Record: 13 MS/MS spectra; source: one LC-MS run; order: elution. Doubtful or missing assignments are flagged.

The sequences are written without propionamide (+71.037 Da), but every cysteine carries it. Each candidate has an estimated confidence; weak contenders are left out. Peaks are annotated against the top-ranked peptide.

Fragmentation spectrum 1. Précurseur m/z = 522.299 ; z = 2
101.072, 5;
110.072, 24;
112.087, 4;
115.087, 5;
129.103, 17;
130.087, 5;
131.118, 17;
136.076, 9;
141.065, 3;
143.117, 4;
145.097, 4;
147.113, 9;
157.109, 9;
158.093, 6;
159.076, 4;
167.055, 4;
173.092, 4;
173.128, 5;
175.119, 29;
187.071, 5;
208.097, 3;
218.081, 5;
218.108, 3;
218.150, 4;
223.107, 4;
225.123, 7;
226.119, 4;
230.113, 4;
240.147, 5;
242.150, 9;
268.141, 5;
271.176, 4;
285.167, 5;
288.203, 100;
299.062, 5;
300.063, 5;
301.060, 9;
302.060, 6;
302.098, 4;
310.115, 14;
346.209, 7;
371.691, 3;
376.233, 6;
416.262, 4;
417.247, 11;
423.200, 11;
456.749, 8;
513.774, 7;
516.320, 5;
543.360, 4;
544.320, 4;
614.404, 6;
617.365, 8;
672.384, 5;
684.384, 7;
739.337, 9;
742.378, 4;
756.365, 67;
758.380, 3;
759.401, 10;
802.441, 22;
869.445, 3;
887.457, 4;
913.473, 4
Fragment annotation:
147.11 y1
218.15 y2
346.21 y4
417.25 y5
516.32 y6
617.37 y7
802.44 y9
242.15 b2
129.10 y1-H2O
130.09 y1-NH3
913.47 y10-NH3
456.75 y10-H2O++
225.12 b2-NH3
271.18 a3
101.07 Imm-Q
What it could be: {"LQGQTVAGAAK": 0.95}
Molecular formula: C44H78N14O15 | Bonds covered: 7 of 10 | Observed mass: 1042.583 Da | Residues the ladder does not order: L1-Q2, G3-Q4, G8-A9

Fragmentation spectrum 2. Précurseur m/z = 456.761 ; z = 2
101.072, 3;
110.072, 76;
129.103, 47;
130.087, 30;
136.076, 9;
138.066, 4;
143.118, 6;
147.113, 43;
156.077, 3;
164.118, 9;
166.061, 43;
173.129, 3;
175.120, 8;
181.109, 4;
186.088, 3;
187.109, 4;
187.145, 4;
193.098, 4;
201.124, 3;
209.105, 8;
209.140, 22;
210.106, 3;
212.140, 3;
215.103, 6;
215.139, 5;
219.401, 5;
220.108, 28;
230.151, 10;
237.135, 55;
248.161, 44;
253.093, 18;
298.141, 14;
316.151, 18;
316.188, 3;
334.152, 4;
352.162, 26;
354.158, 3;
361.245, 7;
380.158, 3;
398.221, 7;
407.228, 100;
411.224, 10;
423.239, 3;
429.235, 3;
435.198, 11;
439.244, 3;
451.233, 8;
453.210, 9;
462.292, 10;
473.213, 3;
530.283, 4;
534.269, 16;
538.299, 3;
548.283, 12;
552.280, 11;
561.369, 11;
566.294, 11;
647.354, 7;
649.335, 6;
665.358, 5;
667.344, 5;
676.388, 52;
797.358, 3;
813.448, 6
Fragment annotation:
147.11 y1
248.16 y2
361.25 y3
676.39 y6
813.45 y7
407.23 y7++
237.14 b2
453.21 b4
552.28 b5
665.36 b6
129.10 y1-H2O
130.09 y1-NH3
230.15 y2-H2O
398.22 y7-H2O++
435.20 b4-H2O
534.27 b5-H2O
647.35 b6-H2O
209.14 a2
187.11 internal-DV-CO
187.15 internal-LT-CO
215.10 internal-DV
215.14 internal-LT
298.14 internal-TDV-H2O
316.15 internal-TDV
429.24 internal-TDVL
110.07 Imm-H
What it could be: {"VHTDVLTK": 0.50, "VHDTVLTK": 0.40}
Observed mass: 911.507 Da

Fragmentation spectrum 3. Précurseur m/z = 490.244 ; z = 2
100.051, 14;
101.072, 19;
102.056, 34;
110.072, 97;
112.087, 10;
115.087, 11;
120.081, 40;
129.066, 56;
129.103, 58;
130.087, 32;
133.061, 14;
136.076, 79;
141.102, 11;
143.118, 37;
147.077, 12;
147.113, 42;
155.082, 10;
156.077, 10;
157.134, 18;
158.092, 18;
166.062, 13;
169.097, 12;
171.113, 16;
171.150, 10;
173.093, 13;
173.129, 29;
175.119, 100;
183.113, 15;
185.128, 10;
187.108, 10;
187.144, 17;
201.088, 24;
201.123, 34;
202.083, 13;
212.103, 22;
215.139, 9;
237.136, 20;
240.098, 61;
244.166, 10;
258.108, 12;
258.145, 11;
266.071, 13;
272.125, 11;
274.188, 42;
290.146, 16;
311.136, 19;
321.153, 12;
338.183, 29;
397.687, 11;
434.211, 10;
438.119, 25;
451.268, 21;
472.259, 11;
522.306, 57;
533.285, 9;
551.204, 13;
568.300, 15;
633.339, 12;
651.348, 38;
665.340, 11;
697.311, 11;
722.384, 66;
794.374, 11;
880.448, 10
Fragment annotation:
175.12 y1
338.18 y2
451.27 y3
522.31 y4
651.35 y5
722.38 y6
258.11 b2
158.09 y1-NH3
321.15 y2-NH3
633.34 y5-H2O
240.10 b2-H2O
311.14 b3-H2O
102.06 a1
272.13 internal-AEA
101.07 Imm-Q
112.09 Imm-R-NH3
136.08 Imm-Y
What it could be: {"EQAEALYR": 0.90}
Molecular formula: C42H66N12O15 | Bonds covered: 6 of 7 | Observed mass: 978.473 Da | Residues the ladder does not order: E1-Q2

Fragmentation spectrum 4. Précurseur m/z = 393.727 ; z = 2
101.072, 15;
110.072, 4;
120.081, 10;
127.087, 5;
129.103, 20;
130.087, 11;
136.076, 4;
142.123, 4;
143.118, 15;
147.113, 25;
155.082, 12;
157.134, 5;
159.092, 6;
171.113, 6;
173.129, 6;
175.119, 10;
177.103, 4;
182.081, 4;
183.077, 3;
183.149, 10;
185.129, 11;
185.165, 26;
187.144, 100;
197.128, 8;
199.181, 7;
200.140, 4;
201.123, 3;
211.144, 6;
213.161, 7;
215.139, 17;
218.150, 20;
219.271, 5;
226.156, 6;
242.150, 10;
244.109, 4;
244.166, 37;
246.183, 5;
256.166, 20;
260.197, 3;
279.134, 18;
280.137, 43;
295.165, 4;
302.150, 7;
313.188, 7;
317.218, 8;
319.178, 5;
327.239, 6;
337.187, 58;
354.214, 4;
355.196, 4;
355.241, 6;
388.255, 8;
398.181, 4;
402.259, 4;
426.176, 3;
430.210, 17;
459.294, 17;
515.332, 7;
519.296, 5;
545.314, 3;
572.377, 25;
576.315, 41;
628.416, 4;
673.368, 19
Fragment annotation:
147.11 y1
244.17 y2
519.30 y4
576.32 y5
673.37 y6
337.19 y6++
211.14 b2
129.10 y1-H2O
130.09 y1-NH3
226.16 y2-H2O
354.21 y3-H2O
355.20 y3-NH3
183.15 a2
302.15 internal-PGF
430.21 internal-PGFQ
101.07 Imm-Q
120.08 Imm-F
What it could be: {"LPGFQPK": 0.85}
Molecular formula: C38H59N9O9 | Bonds covered: 5 of 6 | Observed mass: 785.439 Da | Residues the ladder does not order: F4-Q5

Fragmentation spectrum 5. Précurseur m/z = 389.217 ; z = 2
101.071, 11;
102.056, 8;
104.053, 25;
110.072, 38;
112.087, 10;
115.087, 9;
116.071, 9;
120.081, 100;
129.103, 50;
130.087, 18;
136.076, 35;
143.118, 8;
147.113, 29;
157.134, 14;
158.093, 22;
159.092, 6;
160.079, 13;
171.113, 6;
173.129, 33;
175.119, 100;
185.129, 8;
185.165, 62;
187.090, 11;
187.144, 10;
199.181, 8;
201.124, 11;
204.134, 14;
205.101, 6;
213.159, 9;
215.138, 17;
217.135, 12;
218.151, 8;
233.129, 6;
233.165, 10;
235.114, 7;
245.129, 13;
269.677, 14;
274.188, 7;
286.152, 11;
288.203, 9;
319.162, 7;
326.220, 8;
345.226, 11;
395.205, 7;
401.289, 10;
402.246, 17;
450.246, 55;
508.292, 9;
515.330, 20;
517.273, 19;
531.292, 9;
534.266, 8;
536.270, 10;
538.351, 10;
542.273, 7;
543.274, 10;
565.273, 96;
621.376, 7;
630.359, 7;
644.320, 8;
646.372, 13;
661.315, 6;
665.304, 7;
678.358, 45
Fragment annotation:
175.12 y1
288.20 y2
345.23 y3
402.25 y4
515.33 y5
630.36 y6
158.09 y1-NH3
112.09 Imm-R-NH3
120.08 Imm-F
What it could be: {"FDIGGIR": 0.45, "FDLGGLR": 0.45}
Observed mass: 776.419 Da

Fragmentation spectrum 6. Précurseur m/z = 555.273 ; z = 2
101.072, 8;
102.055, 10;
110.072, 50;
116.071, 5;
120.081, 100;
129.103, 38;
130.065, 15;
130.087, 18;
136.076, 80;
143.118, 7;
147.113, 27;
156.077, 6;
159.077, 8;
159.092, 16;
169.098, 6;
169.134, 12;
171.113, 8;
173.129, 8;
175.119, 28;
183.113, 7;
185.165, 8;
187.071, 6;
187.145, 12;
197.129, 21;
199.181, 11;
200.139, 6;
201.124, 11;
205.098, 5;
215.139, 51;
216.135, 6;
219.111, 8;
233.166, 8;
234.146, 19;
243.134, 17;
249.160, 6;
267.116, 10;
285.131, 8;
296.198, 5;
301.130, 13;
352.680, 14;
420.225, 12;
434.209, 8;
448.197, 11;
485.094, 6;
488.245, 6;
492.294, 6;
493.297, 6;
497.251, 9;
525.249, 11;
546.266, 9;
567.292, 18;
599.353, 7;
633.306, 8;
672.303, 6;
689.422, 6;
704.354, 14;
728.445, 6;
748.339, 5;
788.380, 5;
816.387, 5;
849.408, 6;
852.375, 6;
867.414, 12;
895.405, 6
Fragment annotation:
147.11 y1
234.15 y2
420.23 y3
567.29 y4
704.35 y5
352.68 y5++
867.41 y6
434.21 y6++
243.13 b2
129.10 y1-H2O
130.09 y1-NH3
216.14 y2-H2O
849.41 y6-H2O
525.25 b4-H2O
102.06 a1
215.14 a2
546.27 precursor-H2O++
301.13 internal-YH
448.20 internal-YHF
110.07 Imm-H
120.08 Imm-F
136.08 Imm-Y
159.09 Imm-W
What it could be: {"ELYHFWSK": 0.95}
Molecular formula: C55H72N12O13 | Bonds covered: 6 of 7 | Observed mass: 1108.531 Da | Residues the ladder does not order: E1-L2

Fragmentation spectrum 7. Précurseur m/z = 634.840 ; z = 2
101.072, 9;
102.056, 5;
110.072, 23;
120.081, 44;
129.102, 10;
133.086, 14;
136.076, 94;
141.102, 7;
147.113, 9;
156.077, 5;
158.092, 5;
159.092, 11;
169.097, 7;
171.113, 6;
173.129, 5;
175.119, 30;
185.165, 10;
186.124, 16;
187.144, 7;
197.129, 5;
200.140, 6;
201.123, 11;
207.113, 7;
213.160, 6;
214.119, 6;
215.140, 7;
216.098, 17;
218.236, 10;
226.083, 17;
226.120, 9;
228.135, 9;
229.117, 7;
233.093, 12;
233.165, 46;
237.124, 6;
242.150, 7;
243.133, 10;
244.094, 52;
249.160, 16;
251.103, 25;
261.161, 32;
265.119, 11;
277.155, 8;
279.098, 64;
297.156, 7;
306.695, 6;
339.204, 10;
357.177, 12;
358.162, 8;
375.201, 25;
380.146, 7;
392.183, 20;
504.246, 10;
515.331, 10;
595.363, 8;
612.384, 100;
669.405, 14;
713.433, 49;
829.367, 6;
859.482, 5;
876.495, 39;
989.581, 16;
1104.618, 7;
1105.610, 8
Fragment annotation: nothing assigned
What it could be: unknown
Observed mass: 1267.665 Da

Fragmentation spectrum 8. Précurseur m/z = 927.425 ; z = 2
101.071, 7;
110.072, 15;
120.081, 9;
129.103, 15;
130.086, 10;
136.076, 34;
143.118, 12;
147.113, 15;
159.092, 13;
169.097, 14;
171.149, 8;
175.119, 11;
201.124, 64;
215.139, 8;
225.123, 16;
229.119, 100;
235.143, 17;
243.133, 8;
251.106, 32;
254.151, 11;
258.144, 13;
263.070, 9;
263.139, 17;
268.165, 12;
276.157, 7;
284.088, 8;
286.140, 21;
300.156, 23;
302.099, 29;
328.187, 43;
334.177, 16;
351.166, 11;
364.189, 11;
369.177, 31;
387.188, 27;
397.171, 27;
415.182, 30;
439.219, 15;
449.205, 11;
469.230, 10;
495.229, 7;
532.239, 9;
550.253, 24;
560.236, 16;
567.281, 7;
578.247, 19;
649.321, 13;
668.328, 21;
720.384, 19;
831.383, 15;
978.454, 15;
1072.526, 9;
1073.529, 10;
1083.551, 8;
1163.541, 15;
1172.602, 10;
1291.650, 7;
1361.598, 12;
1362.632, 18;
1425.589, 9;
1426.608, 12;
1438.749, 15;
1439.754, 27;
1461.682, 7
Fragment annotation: nothing assigned
What it could be: none found
Observed mass: 1852.835 Da

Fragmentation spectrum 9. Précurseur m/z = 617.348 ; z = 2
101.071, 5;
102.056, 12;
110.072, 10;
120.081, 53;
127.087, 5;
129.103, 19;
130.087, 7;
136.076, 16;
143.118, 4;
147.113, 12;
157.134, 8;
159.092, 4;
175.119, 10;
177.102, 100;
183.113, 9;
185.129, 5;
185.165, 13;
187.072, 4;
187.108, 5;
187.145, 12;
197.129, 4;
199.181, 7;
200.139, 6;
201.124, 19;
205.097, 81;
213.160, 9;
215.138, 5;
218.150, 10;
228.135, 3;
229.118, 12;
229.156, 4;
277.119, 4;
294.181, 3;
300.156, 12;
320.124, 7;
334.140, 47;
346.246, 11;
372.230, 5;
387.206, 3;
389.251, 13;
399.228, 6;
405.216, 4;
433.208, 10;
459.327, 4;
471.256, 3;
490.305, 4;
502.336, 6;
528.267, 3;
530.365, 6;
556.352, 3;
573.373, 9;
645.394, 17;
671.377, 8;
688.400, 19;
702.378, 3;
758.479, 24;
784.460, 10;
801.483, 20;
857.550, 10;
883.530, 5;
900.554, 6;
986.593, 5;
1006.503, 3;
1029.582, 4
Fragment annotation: nothing assigned
What it could be: unassigned
Observed mass: 1232.681 Da

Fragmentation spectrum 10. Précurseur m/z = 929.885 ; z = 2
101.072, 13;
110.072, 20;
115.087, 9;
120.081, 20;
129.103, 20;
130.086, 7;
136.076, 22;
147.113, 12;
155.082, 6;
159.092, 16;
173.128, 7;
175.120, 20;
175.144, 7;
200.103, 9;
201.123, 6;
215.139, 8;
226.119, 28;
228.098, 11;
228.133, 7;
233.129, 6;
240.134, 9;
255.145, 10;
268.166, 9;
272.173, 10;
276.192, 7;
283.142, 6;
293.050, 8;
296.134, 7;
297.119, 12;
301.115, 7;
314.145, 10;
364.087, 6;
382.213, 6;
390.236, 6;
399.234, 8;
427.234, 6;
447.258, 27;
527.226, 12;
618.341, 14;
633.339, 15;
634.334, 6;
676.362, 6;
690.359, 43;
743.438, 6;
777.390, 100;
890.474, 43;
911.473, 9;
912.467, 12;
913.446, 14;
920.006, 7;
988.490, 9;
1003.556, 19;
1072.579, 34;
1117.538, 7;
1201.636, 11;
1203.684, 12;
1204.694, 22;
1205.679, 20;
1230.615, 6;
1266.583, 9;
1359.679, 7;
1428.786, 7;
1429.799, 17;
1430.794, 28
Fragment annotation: nothing assigned
What it could be: no peptide assigned
Observed mass: 1857.755 Da

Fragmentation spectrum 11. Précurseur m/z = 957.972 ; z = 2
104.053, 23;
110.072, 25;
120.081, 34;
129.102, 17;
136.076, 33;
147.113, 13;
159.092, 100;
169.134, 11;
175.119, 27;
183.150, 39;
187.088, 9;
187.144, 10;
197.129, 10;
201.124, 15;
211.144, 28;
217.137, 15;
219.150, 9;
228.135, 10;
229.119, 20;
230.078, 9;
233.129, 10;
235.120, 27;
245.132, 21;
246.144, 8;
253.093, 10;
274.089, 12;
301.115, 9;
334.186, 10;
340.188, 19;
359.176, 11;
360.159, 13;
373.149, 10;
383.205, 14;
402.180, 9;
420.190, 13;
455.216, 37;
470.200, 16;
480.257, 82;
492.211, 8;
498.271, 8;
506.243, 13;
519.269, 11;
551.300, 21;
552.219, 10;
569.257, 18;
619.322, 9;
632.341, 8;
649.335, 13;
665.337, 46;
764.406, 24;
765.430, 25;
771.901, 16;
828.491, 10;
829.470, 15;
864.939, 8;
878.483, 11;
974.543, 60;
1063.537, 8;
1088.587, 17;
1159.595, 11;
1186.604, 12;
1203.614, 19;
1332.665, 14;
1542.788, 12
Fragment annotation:
175.12 y1
878.48 y7
1063.54 y9-NH3
120.08 Imm-F
136.08 Imm-Y
159.09 Imm-W
What it could be: {"LAGTNSGSFDSLYVAAWR": 0.40, "HPVFVTEGQPSSSRSGSR": 0.10}
Observed mass: 1913.929 Da

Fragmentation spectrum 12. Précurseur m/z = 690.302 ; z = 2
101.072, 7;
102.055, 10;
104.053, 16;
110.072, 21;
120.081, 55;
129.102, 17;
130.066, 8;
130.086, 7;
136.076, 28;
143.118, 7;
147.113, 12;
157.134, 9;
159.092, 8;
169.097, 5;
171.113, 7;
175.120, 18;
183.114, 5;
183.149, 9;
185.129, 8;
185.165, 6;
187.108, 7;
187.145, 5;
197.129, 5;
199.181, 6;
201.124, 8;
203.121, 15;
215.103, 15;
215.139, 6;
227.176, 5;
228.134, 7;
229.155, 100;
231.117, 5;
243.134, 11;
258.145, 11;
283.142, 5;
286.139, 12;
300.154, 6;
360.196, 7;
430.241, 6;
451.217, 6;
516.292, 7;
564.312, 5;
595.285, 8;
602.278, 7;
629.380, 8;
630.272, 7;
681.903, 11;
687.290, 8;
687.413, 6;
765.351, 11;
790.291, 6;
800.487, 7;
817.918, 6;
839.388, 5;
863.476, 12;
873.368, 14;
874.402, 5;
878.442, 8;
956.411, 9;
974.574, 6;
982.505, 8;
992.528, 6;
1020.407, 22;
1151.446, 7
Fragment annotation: nothing assigned
What it could be: not identified
Observed mass: 1378.589 Da

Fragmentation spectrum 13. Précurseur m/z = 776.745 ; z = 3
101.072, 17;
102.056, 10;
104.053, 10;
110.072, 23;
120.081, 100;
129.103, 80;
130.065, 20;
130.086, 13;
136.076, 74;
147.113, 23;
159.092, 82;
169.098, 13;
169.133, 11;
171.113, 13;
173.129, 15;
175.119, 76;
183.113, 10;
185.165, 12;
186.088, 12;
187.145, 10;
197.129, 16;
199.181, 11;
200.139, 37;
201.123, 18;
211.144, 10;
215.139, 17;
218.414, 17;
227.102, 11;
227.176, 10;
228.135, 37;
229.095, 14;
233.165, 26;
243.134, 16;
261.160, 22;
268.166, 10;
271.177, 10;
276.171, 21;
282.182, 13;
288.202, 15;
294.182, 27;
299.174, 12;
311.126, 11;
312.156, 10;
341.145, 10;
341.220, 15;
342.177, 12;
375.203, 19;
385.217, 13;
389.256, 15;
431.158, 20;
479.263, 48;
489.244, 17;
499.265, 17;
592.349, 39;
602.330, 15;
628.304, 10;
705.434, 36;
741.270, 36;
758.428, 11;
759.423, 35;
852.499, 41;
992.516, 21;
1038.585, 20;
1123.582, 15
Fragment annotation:
147.11 y1
294.18 y2
479.26 y4
592.35 y5
705.43 y6
852.50 y7
1038.59 y8
276.17 b2
389.26 b3
129.10 y1-H2O
130.09 y1-NH3
299.17 b5-H2O++
341.15 internal-PEN
101.07 Imm-Q
102.06 Imm-E
120.08 Imm-F
159.09 Imm-W
What it could be: {"FKLPENNTSTSAWFLLGQFK": 0.90}
Molecular formula: C110H162N26O30 | Bonds covered: 9 of 19 | Observed mass: 2327.213 Da | Residues the ladder does not order: F1-K2, P4-A12, G17-Q18

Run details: Peptides were generated by digestion with trypsin. Which instrument? Q Exactive.